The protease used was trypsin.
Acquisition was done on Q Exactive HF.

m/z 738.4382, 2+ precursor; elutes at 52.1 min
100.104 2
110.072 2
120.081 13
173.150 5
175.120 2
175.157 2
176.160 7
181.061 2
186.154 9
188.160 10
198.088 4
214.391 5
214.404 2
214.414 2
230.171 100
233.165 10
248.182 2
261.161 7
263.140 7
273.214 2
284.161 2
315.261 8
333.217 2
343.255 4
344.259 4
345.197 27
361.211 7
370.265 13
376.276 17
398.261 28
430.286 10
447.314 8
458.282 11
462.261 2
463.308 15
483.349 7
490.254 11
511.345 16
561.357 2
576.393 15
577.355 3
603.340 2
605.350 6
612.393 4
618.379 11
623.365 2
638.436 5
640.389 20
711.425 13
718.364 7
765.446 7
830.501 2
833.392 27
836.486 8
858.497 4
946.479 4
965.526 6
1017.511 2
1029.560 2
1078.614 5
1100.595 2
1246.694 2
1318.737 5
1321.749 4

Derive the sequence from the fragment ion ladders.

The neutral mass calculated from the precursor m/z 738.4382 and charge 2+ is 1474.862 Da.

y-ion series, C-terminus onward, starting at 19.018 (water plus a proton):
y1 376.276: +357.258 = K(+229.16)
y2 447.314: +71.038 = A
y3 561.357: +114.043 = N
y4 618.379: +57.022 = G
y5 765.446: +147.067 = F
y6 836.486: +71.040 = A
y7 965.526: +129.040 = E
y8 1078.614: +113.088 = L/I
Difference between MH+ and the last y ion: 397.26 = maybe A + P, after taking off the terminal +229.16; order not shown

b ladder as read from the N-terminus, with a proton (1.007) as the base:
b2 398.261: +397.254 = maybe A + P, after taking off the terminal +229.16; order not shown
b3 511.345: +113.084 = L/I
b4 640.389: +129.044 = E
b5 711.425: +71.036 = A
b6 858.497: +147.072 = F
b8 1029.560: +171.063 = maybe G + N; order not shown
b9 1100.595: +71.035 = A
The whole peptide (MH+ - H2O) lies 357.26 above the last b ion, matching K(+229.16)

That gives (397.254 Da)LEAFGNAK[+229.1629]; these steps do not settle the rest. Leu and Ile weigh the same, so both are written L.

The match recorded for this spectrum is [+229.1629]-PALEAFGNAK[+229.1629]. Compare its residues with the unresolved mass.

[+229.1629]-PA weighs 397.253, for the gap of 397.254.
Whole peptide: calculated 1474.855 Da, measured 1474.862.

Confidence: almost certain
Fragment assignments: 376.276 (y1 +K[+229.1629]) | 447.314 (y2 +A) | 561.357 (y3 +N) | 618.379 (y4 +G) | 765.446 (y5 +F) | 836.486 (y6 +A) | 965.526 (y7 +E) | 1078.614 (y8 +L) | 398.261 (b2 +[+229.1629]-PA) | 511.345 (b3 +L) | 640.389 (b4 +E) | 711.425 (b5 +A) | 858.497 (b6 +F) | 1029.560 (b8 +GN) | 1100.595 (b9 +A) | 430.286 (y2-NH3) | 370.265 (a2) | 483.349 (a3) | 612.393 (a4) | 830.501 (a6) | 120.081 (Imm-F) | 230.171 (tag ion)